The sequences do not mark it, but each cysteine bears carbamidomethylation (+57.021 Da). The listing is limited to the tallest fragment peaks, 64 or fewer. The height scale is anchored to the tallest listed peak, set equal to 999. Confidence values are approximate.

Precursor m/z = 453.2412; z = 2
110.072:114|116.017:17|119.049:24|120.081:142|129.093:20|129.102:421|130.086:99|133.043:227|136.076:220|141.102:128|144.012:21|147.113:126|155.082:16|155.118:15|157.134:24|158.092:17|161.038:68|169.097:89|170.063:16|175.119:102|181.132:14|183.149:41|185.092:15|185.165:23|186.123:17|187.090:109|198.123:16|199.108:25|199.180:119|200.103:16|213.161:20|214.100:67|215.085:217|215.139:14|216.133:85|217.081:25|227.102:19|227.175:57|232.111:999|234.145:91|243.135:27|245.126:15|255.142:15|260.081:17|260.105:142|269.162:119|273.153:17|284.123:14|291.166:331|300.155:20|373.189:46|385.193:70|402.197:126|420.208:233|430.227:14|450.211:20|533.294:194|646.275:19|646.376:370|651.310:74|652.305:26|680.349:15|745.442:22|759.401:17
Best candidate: CVLLEGSK
Estimated probability: 0.99
Modified residues: only the fixed ones
Molecular formula: C38H68N10O13S
Cleavages seen: 7 of 7
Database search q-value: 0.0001
Taxon: Neurospora crassa
Order not shown by the fragments: none
Fragment annotation: 129.102 y1-H2O; 130.086 y1-NH3; 133.043 a1; 147.113 y1; 185.165 int(VL-CO); 199.180 int(LL-CO); 213.161 int(VL); 215.139 int(LE-CO); 216.133 y2-H2O; 227.175 int(LL); 232.111 a2; 234.145 y2; 243.135 int(LE); 260.105 b2; 273.153 y3-H2O; 291.166 y3; 300.155 int(LEG); 373.189 b3; 402.197 y4-H2O; 420.208 y4; 533.294 y5; 646.376 y6; 745.442 y7

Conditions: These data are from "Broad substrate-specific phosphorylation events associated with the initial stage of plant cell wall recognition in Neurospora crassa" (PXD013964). The sample was taken from Neurospora crassa. Experimental condition: strain: FGSC 2489; genotype: wild type; medium: Vogel's salts, pre-grown on 2% sucrose; treatment: glucomannodextrins; dose: 2 mM; time: 2 minute. Proteins were digested with trypsin. Acquired on Q Exactive.